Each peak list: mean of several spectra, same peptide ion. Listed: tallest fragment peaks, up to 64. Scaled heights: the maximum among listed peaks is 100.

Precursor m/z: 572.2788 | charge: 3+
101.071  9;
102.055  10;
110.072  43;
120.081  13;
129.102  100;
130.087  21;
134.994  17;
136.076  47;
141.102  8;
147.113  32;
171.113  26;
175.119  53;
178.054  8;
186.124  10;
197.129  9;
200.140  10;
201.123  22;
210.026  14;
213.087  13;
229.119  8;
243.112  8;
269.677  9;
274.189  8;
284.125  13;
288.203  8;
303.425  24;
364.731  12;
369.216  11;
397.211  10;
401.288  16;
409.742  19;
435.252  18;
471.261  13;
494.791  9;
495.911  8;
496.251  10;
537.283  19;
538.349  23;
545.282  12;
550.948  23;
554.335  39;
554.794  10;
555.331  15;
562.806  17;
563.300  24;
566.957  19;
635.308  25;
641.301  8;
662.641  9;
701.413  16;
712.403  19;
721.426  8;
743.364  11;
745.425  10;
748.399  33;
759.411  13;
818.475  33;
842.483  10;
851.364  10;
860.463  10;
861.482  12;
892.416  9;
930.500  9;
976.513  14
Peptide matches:
1. KANTSSM(+15.99)DYYHLLR (secure, 99%)
Modified residues: oxidation on M7; Theoretical neutral mass: 1713.8145 Da; Bonds covered: 7 of 13; Order taken from the database: K1-A2, N3-D8
Peak annotations: 110.07 is Imm-H; 136.08 is Imm-Y; 175.12 is y_1; 200.14 is b_2; 269.68 is y_4^2; 288.20 is y_2; 401.29 is y_3; 538.35 is y_4; 550.95 is precursor-CH4SO^3; 701.41 is y_5; 851.36 is b_8

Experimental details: Sample from Escherichia coli. Fragmentation type: HCD.